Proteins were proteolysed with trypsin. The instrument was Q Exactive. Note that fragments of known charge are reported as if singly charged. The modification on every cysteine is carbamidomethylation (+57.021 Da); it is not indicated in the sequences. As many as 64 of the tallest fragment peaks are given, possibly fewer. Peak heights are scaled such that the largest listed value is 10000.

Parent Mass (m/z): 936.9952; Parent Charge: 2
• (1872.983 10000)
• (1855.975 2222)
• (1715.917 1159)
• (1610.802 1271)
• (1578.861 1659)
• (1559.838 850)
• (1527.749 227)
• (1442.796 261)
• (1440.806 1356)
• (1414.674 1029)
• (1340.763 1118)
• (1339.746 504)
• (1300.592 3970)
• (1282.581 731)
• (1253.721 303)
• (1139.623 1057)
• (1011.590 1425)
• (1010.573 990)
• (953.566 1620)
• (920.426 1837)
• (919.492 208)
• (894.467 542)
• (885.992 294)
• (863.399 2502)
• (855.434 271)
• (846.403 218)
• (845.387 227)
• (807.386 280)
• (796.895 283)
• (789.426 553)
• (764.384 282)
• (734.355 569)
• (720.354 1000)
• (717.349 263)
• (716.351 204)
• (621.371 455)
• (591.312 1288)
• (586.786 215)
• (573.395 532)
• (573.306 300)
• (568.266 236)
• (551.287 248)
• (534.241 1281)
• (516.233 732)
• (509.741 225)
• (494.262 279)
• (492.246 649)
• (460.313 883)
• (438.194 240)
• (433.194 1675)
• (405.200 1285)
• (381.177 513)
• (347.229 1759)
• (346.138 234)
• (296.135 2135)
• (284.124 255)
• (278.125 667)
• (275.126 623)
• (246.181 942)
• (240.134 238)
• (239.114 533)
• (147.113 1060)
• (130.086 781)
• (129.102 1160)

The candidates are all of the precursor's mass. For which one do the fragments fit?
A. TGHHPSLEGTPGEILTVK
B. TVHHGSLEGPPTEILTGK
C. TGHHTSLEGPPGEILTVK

TGHHTSLEGPPGEILTVK, option C. How many b and y ions does each candidate match? 10 for A, 1 for B and 17 for C.

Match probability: 0.99
Identified fragments: 129.10: y1-18, 130.09: y1-17, 147.11: y1, 239.11: internal HT, 246.18: y2, 275.13: internal HH, 278.13: b3-18, 284.12: internal EGP, 296.14: b3, 347.23: y3, 381.18: internal EGPP, 405.20: a4, 433.19: b4, 460.31: y4, 494.26: internal PPGEI, 516.23: b5-18, 534.24: b5, 573.40: y5, 716.35: b7-18, 734.36: b7, 789.43: y15(2+), 845.39: b8-18, 863.40: b8, 920.43: b9, 953.57: y9, 1139.62: y11, 1282.58: b13-18, 1300.59: b13, 1339.75: y13, 1440.81: y14, 1559.84: y15-18, 1872.98: parent